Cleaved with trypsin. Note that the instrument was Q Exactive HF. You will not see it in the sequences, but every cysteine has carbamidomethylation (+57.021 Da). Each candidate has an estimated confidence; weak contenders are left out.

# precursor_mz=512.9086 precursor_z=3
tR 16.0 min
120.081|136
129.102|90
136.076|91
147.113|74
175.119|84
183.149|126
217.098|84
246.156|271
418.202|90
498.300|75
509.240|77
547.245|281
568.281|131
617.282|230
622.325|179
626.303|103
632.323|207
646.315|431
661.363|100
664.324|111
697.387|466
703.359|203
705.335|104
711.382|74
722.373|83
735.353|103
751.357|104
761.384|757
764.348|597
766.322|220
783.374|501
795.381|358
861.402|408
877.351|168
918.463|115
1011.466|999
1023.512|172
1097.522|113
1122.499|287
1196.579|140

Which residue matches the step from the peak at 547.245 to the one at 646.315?
The gap amounts to 99.070; the matching residue is valine (V) at residue mass 99.068.

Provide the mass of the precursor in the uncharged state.
Take the m/z, subtract 1.00728, multiply what remains by 3, and you get 1535.704 Da.

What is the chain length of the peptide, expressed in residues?
14 residues.

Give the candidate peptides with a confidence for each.
- ADPIEPMHVEGDAR (high)

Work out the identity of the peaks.
175.12 is y1 | 246.16 is y2 | 418.20 is y4 | 547.25 is y5 | 568.28 is PIEPM internal | 646.32 is y6 | 705.34 is PIEPMH internal | 783.37 is y7 | 1011.47 is y9 | 1122.50 is y10-H2O